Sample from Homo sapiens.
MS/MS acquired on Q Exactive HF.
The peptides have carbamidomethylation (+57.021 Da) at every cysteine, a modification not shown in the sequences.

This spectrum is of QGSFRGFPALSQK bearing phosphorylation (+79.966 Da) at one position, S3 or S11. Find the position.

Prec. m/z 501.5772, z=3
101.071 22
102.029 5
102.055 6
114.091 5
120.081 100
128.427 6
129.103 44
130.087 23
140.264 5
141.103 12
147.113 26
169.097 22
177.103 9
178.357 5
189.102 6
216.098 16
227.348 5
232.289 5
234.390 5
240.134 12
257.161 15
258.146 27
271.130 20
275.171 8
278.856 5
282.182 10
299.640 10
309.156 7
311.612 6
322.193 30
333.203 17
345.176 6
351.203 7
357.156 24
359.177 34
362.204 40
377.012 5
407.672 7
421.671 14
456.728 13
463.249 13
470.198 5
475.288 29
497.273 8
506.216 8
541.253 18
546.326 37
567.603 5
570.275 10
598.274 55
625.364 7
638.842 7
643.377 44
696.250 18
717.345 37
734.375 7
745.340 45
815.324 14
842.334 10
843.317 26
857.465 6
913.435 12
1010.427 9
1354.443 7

It sits on S3: QGS[Phospho]FRGFPALSQK. Supporting ion data: y3 at 362.204, y5 at 546.326 and y6 at 643.377. Fit: S3, not S11.

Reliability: 99%
Fragment matches: 101.07 is a1, 120.08 is immonium F, 129.10 is y1-H2O, 130.09 is y1-NH3, 141.10 is internal PA-CO, 147.11 is y1, 169.10 is internal PA, 216.10 is internal SQ, 257.16 is y2-H2O, 258.15 is y2-NH3, 275.17 is y2, 282.18 is internal PAL, 322.19 is y6²⁺, 345.18 is y3-NH3, 362.20 is y3, 421.67 is b7-H2O²⁺, 470.20 is b8-H2O²⁺, 475.29 is y4, 497.27 is internal PALSQ, 546.33 is y5, 625.36 is y6-H2O, 638.84 is y12-H3PO4²⁺, 643.38 is y6, 696.25 is b6-NH3, 842.33 is b7-H2O, 843.32 is b7-NH3, 1010.43 is b9-H2O